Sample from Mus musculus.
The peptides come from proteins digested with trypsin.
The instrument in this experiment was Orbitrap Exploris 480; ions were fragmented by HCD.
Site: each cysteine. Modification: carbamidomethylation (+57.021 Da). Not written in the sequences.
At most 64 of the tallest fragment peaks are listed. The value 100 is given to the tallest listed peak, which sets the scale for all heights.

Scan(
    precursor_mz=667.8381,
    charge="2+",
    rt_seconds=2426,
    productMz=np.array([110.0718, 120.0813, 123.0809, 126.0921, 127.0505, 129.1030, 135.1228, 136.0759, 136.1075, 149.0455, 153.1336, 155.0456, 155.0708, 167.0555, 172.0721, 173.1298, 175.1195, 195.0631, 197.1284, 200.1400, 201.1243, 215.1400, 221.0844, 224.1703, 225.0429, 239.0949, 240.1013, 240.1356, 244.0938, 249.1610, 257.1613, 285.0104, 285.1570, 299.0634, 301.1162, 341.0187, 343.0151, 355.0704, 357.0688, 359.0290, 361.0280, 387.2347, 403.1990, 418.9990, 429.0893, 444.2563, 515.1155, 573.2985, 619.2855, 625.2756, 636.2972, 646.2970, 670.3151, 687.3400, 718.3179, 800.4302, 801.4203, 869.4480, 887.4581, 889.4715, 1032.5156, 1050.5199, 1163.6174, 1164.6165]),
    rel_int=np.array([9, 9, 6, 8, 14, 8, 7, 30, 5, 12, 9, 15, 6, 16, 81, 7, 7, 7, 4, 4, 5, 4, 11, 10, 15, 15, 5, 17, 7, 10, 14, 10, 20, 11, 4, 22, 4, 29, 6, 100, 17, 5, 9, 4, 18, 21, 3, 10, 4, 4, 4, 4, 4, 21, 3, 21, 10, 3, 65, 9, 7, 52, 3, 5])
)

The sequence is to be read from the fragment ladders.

Precursor at m/z 667.8381 and 2+, hence neutral mass 1333.662 Da.

y ions: C-terminus first, starting mass water plus a proton (19.018):
y1 153.1336: +134.1158 = K(+6.02)
y2 224.1703: +71.0367 = A
y3 387.2347: +163.0644 = Y
y4 444.2563: +57.0216 = G
y5 573.2985: +129.0422 = E
y6 687.3400: +114.0415 = N
y7 800.4302: +113.0902 = L/I
y8 887.4581: +87.0279 = S
y9 1050.5199: +163.0618 = Y
y10 1163.6174: +113.0975 = L/I
Final y -> MH+: 171.05 = a gap consistent with G + N

b ladder from the N-terminus, baseline proton = 1.007:
b2 172.0721: +171.0648 = a gap consistent with G + N
b3 285.1570: +113.0849 = L/I

Combined: [171.0648 Da]LYSLNEGYAK(+6). These steps give only the mass of each gap. Read L as L or I.

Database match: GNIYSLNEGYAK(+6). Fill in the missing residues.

171.0648 Da is GN, whose residues add up to 171.064.
The whole peptide comes to 1333.661 Da, against 1333.662 measured.

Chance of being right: 99%
Fragment assignments:
| m/z | ion |
|---|---|
| 135.1228 | y1-H2O |
| 136.0759 | imm(Y) |
| 136.1075 | y1-NH3 |
| 153.1336 | y1 |
| 155.0456 | b2-NH3 |
| 172.0721 | b2 |
| 173.1298 | internal SL-CO |
| 201.1243 | internal SL |
| 224.1703 | y2 |
| 244.0938 | internal NE |
| 257.1613 | a3 |
| 285.1570 | b3 |
| 301.1162 | internal NEG |
| 387.2347 | y3 |
| 444.2563 | y4 |
| 573.2985 | y5 |
| 670.3151 | y6-NH3 |
| 687.3400 | y6 |
| 800.4302 | y7 |
| 869.4480 | y8-H2O |
| 887.4581 | y8 |
| 1032.5156 | y9-H2O |
| 1050.5199 | y9 |
| 1163.6174 | y10 |